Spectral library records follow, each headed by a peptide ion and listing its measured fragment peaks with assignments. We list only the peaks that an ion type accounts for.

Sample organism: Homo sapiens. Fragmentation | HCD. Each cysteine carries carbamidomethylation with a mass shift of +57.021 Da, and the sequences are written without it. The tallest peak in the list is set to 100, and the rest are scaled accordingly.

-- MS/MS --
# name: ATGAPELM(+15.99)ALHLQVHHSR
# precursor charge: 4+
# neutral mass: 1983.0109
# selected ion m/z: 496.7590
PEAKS
1013.537 (35) [y8] 876.479 (46) [y7] 793.920 (22) [y13(2+)] 763.398 (69) [y6] 761.914 (20) [y13-64(2+)] 745.388 (19) [y6-18]
729.389 (38) [y12(2+)] 697.893 (60) [y12-64(2+) M+1] 697.392 (56) [y12-64(2+)] 672.850 (24) [y11(2+)] 671.340 (13) [internal-PELM(+15.99)AL] 640.853 (41) [y11-64(2+)]
635.333 (46) [y5] 599.334 (20) [y10(2+)] 564.316 (13) [y9(2+) M+1] 563.814 (13) [y9(2+)] 561.962 (77) [y14(3+)] 536.268 (60) [y4]
507.273 (47) [y8(2+)] 438.744 (20) [y7(2+)] 399.210 (48) [y3] 340.186 (24) [internal-PEL] 332.164 (8) [internal-LM(+15.99)A] 301.151 (8) [b4]
273.155 (22) [a4] 262.151 (33) [y2] 251.149 (19) [internal-LH] 230.114 (17) [b3] 228.134 (100) [internal-QV] 227.102 (73) [internal-PE]
212.103 (93) [b3-18] 199.108 (82) [internal-PE-28] 175.119 (28) [y1] 173.092 (37) [b2] 159.076 (22) [internal-TG] 155.082 (33) [b2-18]
145.097 (54) [a2] 110.072 (52) [immonium H]
Confidence: confident, 99%

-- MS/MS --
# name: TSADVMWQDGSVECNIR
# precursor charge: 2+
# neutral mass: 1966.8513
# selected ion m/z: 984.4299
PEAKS
1495.640 (69) [y12 M+1] 1494.640 (67) [y12] 1363.600 (100) [y11] 1346.572 (8) [y11-17] 1177.524 (88) [y10] 1159.512 (7) [y10-18]
1049.463 (87) [y9] 975.915 (4) [precursor-17(2+)] 934.438 (70) [y8] 877.415 (11) [y7] 791.336 (18) [b7] 790.384 (17) [y6]
773.323 (9) [b7-18] 691.315 (44) [y5] 605.255 (22) [b6] 587.247 (22) [b6-18] 577.262 (7) [a6] 562.277 (31) [y4]
474.218 (47) [b5] 456.207 (28) [b5-18] 446.226 (24) [a5] 402.243 (11) [y3] 375.149 (67) [b4] 373.169 (9) [internal-SADV]
357.139 (14) [b4-18] 346.141 (4) [internal-DVM] 318.126 (4) [internal-MW] 286.137 (5) [internal-ADV] 274.101 (10) [internal-SAD] 242.111 (15) [b3-18]
215.101 (5) [internal-DV] 189.086 (18) [b2] 175.118 (20) [y1] 171.076 (15) [b2-18] 161.091 (4) [a2] 159.091 (14) [immonium W]
159.077 (4) [internal-SA]
Confidence: confident, 99%

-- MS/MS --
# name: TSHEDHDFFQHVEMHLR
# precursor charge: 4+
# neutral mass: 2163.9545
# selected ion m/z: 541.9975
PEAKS
1244.494 (12) [b10] 1116.447 (11) [b9] 921.468 (30) [y7] 920.417 (4) [y14(2+)] 855.888 (4) [y13(2+)] 784.410 (45) [y6]
730.352 (19) [y11(2+) M+1] 729.852 (17) [y11(2+)] 691.783 (4) [b11(2+) M+1] 691.286 (4) [b11(2+)] 688.642 (11) [y16(3+)] 685.345 (100) [y5]
672.334 (16) [y10(2+)] 668.320 (5) [y5-17] 659.632 (25) [y15(3+)] 622.753 (18) [b10(2+)] 613.946 (5) [y14(3+)] 598.806 (16) [y9(2+)]
570.214 (5) [b5] 556.301 (42) [y4] 532.588 (10) [y12(3+)] 516.747 (13) [y8-17(2+)] 516.262 (5) [y8-18(2+)] 495.226 (18) [y15(4+) M+1]
494.976 (16) [y15(4+)] 494.211 (5) [b12(3+)] 485.191 (13) [b8(2+)] 461.239 (23) [y7(2+)] 425.261 (14) [y3] 411.656 (17) [b7(2+)]
382.137 (10) [internal-HED] 354.141 (12) [b6(2+)] 288.202 (5) [y2] 267.108 (4) [internal-HE] 263.103 (10) [internal-DF] 253.093 (10) [internal-DH]
249.098 (4) [internal-HE-18] 235.107 (5) [internal-DF-28] 225.098 (10) [internal-SH] 189.087 (14) [b2] 175.120 (20) [y1] 161.092 (19) [a2]
Confidence: confident, 99%

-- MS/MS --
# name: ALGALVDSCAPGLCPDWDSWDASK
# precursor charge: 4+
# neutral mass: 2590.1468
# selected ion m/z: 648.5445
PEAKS
1206.507 (52) [y10] 994.429 (33) [y8] 817.351 (40) [y14(2+)] 808.347 (64) [y7] 693.322 (49) [y6] 683.771 (13) [y11(2+)]
640.275 (26) [internal-PGLCPD] 606.288 (25) [y5] 603.757 (20) [y10(2+)] 525.341 (22) [b6] 514.192 (18) [internal-PDWD] 428.198 (52) [internal-PGLC]
426.272 (25) [b5] 420.210 (29) [y4] 398.277 (16) [a5] 373.117 (16) [internal-CPD] 313.188 (37) [b4] 305.183 (32) [y3]
285.193 (26) [a4] 268.166 (44) [internal-PGL] 242.151 (60) [b3] 234.146 (28) [y2] 213.088 (42) [internal-PD] 185.129 (47) [b2]
185.093 (14) [internal-PD-28] 171.113 (12) [internal-LG] 159.092 (100) [immonium W] 157.134 (91) [a2] 155.082 (51) [internal-PG] 147.113 (35) [y1]
133.044 (87) [immonium C(cam)] 130.087 (22) [y1-17] 129.103 (26) [y1-18]
Confidence: confident, 99%